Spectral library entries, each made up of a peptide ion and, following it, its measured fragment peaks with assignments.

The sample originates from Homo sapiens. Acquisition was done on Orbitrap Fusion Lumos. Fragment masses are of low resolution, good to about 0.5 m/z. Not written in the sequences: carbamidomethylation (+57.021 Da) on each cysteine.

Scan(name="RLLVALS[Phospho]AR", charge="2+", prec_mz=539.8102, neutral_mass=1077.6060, ions={725.30: 3, 693.43: 2, 660.41: 2, 605.35: 4, 604.33: 8, 585.39: 2, 531.33: 2, 530.52: 3, 522.28: 6, 521.26: 3, 519.21: 2, 512.33: 3, 507.40: 3, 500.10: 11, 492.09: 2, 491.04: (100, "precursor-H3PO4^2"), 490.26: 3, 482.94: 3, 482.16: (8, "b4"), 442.24: 2, 441.28: 2, 440.36: 2, 396.26: 3, 383.33: 2, 382.44: 4, 369.27: 2, 302.89: 7, 288.27: 2, 215.12: 2, 213.16: 2, 187.22: 4, 175.10: (6, "y1"), 167.13: 2, 159.09: 2, 155.14: 4, 147.13: 3, 136.17: 3, 130.06: 2, 129.13: (5, "a1"), 120.17: 2})
How sure: 0.95